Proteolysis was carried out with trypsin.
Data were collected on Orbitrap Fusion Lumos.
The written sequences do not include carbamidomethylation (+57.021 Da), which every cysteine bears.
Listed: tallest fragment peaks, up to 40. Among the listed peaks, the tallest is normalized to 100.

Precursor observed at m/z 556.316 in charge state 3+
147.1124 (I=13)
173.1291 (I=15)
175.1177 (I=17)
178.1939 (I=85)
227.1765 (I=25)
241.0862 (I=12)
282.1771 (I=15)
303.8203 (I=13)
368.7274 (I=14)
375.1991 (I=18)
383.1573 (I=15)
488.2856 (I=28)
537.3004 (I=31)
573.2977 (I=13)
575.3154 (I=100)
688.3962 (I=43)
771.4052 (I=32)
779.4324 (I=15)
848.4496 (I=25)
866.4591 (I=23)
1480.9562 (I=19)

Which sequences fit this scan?
1. GPTPAILESLISINNK: 99%

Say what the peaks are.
{"y1": 147.1124, "int IL": 227.1765, "y3": 375.1991, "y4": 488.2856, "b6": 537.3004, "y5": 575.3154, "y6": 688.3962, "b8": 779.4324, "b9-H2O": 848.4496, "b9": 866.4591}

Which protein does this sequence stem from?
Serine/threonine-protein kinase mTOR (MTOR, P42345), residues 1407 to 1422.

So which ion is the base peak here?
What appears at m/z 575.3154 is y5, namely the last 5 residues (SINNK), charge 1+.

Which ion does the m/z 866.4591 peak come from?
It is b9 at m/z 866.4591: the first 9 residues (GPTPAILES), charge 1+.